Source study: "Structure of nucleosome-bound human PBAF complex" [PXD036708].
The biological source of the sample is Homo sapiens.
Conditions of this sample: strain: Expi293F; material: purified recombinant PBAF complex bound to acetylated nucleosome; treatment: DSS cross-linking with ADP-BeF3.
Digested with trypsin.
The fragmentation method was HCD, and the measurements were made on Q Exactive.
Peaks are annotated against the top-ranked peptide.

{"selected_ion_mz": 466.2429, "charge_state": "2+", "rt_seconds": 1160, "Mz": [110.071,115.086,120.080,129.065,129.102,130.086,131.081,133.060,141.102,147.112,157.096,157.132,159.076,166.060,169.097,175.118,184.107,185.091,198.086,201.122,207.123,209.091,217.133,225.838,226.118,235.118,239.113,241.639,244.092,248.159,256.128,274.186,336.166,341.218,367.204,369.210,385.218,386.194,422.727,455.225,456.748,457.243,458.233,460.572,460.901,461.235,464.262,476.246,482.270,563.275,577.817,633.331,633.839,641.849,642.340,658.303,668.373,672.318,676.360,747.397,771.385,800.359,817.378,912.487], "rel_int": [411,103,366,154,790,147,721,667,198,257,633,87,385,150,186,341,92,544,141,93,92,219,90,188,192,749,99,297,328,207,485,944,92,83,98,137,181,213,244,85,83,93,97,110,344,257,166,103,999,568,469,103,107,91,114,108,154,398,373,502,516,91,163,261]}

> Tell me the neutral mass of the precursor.
Applying (m/z − 1.00728) × 2 yields 930.471 Da.

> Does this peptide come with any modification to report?
No, none.

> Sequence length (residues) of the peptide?
Length: 9 residues.

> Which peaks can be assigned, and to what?
157.10 a2, 175.12 y1, 185.09 b2, 256.13 b3, 274.19 y2, 341.22 a4, 369.21 b4, 422.73 y8++, 457.24 prec-H2O++, 458.23 y4-H2O, 476.25 y4, 563.28 y5, 658.30 b7, 676.36 y6, 747.40 y7

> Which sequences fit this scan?
1) SPALSSDVR (prob. 99%)